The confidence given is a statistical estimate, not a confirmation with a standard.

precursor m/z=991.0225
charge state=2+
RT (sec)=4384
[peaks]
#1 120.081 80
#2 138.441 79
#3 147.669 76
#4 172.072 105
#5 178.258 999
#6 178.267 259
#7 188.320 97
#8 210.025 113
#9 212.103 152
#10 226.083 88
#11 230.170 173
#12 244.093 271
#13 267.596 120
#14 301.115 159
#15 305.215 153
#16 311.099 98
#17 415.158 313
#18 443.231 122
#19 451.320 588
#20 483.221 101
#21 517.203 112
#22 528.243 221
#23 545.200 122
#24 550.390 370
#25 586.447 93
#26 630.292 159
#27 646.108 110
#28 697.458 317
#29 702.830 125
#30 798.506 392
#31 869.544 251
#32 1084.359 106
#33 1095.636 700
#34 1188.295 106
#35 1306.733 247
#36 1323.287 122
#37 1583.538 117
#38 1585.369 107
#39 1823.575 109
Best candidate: NEGNIFPNPEATFVK[TMTpro]
Estimated probability: 99%
Next best: none
Mods: a TMTpro tag on K15; Elemental formula: C84[13C]7H138N20[15N]2O27; Calculated monoisotopic mass: 1980.0277 Da; Neutral mass: 1980.030 Da; Stretches of unproven order: N1-E2, P7-N8, P9-E10
Annotated peaks:
1095.636,y7
451.320,y1
798.506,y4
550.390,y2
697.458,y3
415.158,b4
244.093,b2
869.544,y5
1306.733,y9
528.243,b5
301.115,b3
305.215,whole tag
212.103,internal PN
172.072,internal GN
226.083,b2-H2O
120.081,immonium F

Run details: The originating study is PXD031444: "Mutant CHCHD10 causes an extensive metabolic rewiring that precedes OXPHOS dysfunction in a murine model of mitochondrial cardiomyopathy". organism=Mus musculus. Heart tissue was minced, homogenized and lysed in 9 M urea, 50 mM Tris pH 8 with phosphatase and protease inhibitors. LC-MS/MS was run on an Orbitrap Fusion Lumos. Sample details: material: heart. Cleaved with trypsin. MS instrument: Orbitrap Fusion Lumos | fragmentation: HCD.